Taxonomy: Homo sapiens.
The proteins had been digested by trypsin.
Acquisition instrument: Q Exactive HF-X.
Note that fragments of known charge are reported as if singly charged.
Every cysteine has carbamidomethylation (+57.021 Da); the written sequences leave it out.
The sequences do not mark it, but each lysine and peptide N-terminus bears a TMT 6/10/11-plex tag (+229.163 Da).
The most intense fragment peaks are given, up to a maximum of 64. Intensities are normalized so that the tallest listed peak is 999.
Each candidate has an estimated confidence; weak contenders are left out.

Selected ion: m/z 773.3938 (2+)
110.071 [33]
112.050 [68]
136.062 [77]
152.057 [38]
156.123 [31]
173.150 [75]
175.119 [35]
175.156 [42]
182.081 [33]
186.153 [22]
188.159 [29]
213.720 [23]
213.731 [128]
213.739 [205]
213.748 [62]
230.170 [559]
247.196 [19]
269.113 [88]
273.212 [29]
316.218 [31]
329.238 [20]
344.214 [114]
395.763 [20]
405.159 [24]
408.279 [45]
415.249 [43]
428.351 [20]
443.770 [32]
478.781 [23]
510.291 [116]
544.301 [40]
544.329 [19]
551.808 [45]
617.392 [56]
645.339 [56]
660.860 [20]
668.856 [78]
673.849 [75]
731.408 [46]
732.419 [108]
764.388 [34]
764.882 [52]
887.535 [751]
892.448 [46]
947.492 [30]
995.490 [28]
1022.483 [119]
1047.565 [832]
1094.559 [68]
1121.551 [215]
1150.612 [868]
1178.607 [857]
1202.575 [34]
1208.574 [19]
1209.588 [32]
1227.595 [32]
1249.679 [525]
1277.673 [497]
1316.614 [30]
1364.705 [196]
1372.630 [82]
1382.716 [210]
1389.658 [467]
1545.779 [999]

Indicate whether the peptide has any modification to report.
No reportable modification.

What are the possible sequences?
NAKDCMVSY
Certainty: high, 99%

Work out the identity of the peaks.
p 1545.78 | a6 1150.61 | b6 1178.61 | b5 1047.57 | b4 887.54 | cleaved tag 230.17 | a7 1249.68 | b7 1277.67 | b8 1364.71 | b1 344.21 | y2 269.11 | b8-H2O 2+ 673.85 | p-NH3 2+ 764.88 | b2 415.25 | p-H2O 2+ 764.39 | y8 1202.58 | y1 182.08 | a1 316.22 | int. AKD 544.33

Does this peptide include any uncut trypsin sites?
The chain stayed uncut after K3, which makes 1.

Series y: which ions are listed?
y1, y2 and y8.

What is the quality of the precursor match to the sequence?
Expected m/z 773.3939; deviation -0.2 ppm.

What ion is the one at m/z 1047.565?
Peak at m/z 1047.565, assigned b5: the first 5 residues (NAKDC), charge 1+.